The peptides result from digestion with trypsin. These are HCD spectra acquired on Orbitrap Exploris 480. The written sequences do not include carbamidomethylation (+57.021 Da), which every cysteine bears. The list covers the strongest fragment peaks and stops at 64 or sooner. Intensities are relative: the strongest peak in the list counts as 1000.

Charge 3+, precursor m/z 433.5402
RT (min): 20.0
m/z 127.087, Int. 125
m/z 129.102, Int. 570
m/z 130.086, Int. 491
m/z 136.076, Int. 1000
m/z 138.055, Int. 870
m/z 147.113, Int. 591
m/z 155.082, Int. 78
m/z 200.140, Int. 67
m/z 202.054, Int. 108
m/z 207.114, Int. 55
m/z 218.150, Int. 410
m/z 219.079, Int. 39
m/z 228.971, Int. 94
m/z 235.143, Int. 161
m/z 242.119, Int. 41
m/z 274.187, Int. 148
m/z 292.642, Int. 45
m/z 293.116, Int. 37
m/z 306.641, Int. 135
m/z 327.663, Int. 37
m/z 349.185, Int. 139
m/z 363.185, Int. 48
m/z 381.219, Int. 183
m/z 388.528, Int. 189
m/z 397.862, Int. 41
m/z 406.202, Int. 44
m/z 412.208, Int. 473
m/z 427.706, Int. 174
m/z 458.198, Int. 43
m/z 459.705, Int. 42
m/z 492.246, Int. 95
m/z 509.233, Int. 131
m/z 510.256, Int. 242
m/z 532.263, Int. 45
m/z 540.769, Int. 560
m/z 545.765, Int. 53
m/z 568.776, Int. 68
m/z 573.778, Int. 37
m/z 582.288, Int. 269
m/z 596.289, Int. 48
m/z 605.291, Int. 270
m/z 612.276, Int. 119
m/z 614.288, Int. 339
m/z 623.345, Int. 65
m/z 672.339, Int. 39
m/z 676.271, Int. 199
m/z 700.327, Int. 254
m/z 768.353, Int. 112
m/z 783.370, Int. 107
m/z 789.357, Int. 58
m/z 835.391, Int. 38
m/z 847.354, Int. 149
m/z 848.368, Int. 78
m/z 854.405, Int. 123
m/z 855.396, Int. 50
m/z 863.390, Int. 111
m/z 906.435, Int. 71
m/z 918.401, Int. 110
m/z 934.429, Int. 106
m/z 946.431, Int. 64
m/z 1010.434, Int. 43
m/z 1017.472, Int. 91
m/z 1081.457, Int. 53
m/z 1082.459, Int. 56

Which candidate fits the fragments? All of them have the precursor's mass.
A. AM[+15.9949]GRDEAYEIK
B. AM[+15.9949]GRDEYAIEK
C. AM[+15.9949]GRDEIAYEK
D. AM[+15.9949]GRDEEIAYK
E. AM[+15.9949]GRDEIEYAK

AM[+15.9949]GRDEIEYAK, option E. Matched b and y ions: 6 for A, 6 for B, 8 for C, 9 for D and 13 for E.

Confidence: confident, 99%
Peak labels: 129.10 is y1-H2O | 130.09 is y1-NH3 | 136.08 is Y immonium | 147.11 is y1 | 155.08 is b2-CH4SO | 200.14 is y2-H2O | 218.15 is y2 | 219.08 is b2 | 293.12 is internal EY | 381.22 is y3 | 412.21 is prec-CH4SO^3 | 458.20 is internal GRDE | 459.71 is b8^2 | 492.25 is y4-H2O | 510.26 is y4 | 532.26 is y9-NH3^2 | 540.77 is y9^2 | 582.29 is y10-CH4SO^2 | 612.28 is b6-CH4SO | 614.29 is y10^2 | 623.35 is y5 | 676.27 is b6 | 789.36 is b7 | 854.41 is b8-CH4SO | 918.40 is b8 | 1081.46 is b9 | 1082.46 is b9 13C